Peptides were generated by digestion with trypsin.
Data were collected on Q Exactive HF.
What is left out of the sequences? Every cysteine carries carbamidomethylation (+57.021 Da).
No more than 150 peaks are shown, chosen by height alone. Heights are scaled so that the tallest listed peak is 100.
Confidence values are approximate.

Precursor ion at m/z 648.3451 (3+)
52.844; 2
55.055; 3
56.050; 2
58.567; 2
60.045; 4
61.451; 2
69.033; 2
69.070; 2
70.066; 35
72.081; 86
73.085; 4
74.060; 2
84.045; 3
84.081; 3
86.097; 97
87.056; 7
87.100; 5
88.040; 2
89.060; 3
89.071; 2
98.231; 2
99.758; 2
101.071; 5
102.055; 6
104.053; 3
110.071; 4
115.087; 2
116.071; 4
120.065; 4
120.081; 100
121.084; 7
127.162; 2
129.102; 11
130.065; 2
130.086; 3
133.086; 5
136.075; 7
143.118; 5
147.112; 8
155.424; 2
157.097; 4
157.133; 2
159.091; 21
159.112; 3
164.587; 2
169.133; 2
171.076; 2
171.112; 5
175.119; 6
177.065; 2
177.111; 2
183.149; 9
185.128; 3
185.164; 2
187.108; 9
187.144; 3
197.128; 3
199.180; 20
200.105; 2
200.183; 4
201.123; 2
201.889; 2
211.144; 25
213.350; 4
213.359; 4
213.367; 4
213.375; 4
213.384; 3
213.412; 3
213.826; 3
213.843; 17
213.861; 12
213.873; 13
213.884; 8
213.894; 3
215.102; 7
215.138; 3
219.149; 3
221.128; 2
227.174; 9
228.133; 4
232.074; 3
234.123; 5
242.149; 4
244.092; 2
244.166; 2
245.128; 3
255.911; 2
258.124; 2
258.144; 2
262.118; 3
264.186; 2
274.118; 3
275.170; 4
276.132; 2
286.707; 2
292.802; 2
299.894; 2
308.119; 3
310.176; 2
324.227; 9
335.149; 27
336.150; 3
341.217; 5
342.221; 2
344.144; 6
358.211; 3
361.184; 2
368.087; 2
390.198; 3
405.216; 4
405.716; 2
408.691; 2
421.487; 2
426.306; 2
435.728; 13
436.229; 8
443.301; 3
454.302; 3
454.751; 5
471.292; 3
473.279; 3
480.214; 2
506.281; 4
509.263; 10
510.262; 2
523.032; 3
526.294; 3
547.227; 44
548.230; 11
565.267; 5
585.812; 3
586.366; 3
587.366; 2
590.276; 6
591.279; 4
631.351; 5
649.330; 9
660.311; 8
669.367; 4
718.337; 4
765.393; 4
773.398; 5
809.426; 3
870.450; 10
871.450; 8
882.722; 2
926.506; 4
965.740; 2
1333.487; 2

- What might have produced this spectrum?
  NLRVADASVFPLIPDCR
Reliability: 0.99
Also possible: n/a

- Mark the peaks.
  immonium S (60.045), immonium P (70.066), immonium V (72.081), immonium V isotope (73.085), immonium L/I (86.097), a1 (87.056), immonium L/I isotope (87.100), immonium D (88.040), immonium F (120.081), immonium F isotope (121.084), int(VA-CO) (143.118), int(SV-CO) (159.112), int(VA) (171.112), y1 (175.119), int(PL-CO) (183.149), int(SV) (187.108), int(LI-CO) (199.180), int(LI-CO) isotope (200.183), int(PL) (211.144), int(LI) (227.174), b2 (228.133), int(FP) (245.128), int(ASV) (258.144), y4++ (274.118), int(PLI) (324.227), y2 (335.149), y2 isotope (336.150), int(FPL) (358.211), b8-H2O++ (405.216), b8-H2O++ isotope (405.716), y7++ (435.728), y7++ isotope (436.229), b9-H2O++ (454.751), int(FPLI) (471.292), y8++ (509.263), y4 (547.227), y4 isotope (548.230), b11++ (585.812), y5 (660.311), b6 (669.367), y6 (773.398), b8-H2O (809.426), y7 (870.450), y7 isotope (871.450), b9 (926.506)

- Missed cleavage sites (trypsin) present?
  It contains 1, located after R3.